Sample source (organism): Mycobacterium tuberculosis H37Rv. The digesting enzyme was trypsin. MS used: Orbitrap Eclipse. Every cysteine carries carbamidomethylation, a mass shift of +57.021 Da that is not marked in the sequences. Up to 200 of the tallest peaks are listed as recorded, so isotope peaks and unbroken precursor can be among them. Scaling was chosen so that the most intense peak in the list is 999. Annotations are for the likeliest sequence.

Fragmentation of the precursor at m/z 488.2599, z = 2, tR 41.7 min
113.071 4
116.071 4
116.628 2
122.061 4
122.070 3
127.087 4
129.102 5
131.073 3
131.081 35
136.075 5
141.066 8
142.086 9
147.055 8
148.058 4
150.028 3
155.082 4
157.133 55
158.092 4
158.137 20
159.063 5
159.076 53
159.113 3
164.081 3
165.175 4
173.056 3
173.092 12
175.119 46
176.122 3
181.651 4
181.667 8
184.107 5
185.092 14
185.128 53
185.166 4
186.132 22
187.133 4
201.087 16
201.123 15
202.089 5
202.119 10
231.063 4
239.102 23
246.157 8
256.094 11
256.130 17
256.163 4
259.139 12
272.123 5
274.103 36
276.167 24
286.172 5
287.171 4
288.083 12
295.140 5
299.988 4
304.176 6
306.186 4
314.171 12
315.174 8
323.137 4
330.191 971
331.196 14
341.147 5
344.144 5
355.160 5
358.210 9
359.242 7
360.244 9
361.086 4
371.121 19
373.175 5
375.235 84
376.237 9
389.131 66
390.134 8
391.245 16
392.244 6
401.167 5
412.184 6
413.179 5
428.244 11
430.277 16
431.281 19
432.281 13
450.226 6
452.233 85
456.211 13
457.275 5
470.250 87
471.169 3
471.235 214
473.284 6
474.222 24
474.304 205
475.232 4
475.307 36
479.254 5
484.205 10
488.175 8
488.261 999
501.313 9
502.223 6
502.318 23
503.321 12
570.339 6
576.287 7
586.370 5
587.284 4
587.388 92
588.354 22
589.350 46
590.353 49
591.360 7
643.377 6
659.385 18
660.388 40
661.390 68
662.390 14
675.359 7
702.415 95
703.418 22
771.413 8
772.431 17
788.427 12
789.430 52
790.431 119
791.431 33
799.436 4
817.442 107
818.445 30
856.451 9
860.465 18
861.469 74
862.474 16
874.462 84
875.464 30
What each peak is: 175.119 is y1 +R, 276.167 is y2 +T, 375.235 is y3 +V, 474.304 is y4 +V, 587.388 is y5 +I, 702.415 is y6 +D, 817.442 is y7 +D, 874.462 is y8 +G, 159.076 is b2 +TG, 274.103 is b3 +D, 389.131 is b4 +D, 158.092 is y1-17, 259.139 is y2-17, 358.210 is y3-17, 457.275 is y4-17, 799.436 is y7-18, 856.451 is y8-18, 141.066 is b2-18, 256.094 is b3-18, 371.121 is b4-18, 484.205 is b5-18, 131.081 is a2, 479.254 is p-18^2+, 488.261 is p^2+, 288.083 is internal GDD, 344.144 is internal DDI, 401.167 is internal GDDI, 176.122 is y1 iso1, 376.237 is y3 iso1, 390.134 is b4 iso1, 475.307 is y4 iso1, 703.418 is y6 iso1, 818.445 is y7 iso1, 875.464 is y8 iso1
Sequence: TGDDIVVTR
Probability: 99%
PTMs: none | Chemical formula: C40H70N12O16 | Calculated mass: 974.5033 Da | Error: +2.0 ppm | Share of listed intensity explained: 45% | Backbone bonds with an ion: 8 of 8 | Source protein: Lipoprotein LpqB (lpqB, P9WK37) | Protein positions: 503-511 | Protein's organism: Mycobacterium tuberculosis | Stretches of unproven order: none
Looks chimeric with: LAEASAAIAR, 2+, precursor 486.78. Ions: 185.128 is b2, 246.157 is y2, 314.171 is b3, 359.242 is y3, 430.277 is y4, 501.313 is y5, 659.385 is y7, 788.427 is y8